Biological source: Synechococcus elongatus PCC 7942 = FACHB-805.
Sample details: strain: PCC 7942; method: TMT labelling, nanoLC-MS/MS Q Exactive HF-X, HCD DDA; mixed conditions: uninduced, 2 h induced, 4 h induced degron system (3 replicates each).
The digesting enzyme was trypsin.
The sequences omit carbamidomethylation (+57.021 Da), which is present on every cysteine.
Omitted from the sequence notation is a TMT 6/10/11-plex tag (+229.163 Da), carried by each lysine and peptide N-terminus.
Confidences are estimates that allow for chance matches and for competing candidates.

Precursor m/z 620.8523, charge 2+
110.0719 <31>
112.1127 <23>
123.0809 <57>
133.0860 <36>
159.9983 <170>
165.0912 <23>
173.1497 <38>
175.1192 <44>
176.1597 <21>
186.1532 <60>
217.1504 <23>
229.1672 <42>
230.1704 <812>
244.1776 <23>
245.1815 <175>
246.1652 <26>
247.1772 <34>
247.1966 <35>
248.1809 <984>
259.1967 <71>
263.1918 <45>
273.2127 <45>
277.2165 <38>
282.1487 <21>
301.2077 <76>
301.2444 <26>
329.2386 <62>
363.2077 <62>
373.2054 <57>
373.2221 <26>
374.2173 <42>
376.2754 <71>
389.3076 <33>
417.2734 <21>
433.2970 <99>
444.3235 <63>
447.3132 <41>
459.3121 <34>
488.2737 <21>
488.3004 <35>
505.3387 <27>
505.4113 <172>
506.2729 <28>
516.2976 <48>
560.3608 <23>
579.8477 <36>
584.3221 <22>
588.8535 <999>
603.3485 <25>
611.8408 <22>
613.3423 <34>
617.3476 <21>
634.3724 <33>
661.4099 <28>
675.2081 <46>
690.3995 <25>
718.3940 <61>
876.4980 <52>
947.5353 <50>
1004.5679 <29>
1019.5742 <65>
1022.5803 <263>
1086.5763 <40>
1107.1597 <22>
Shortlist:
1) ASQTTM[Oxidation]K (highly likely, 90%)
Modifications: oxidation on M6
Chemical formula: C46[13C]8H95N11[15N]2O17S
Mass error: +0.1 ppm
Intensity explained: 41%
Cleavages seen: 5 of 6
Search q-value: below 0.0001
Observed mass: 1239.690 Da
Order taken from the database: S2-Q3
Annotation: cleaved tag (230.1704), a1 (273.2127), b1 (301.2077), y4^2+ (363.2077), y1 (376.2754), y2-64 (459.3121), a3 (488.3004), b3 (516.2976), y3-64 (560.3608), precursor-64^2+ (588.8535), b4 (617.3476), y4-64 (661.4099), a5 (690.3995), b5 (718.3940), y6-64 (876.4980)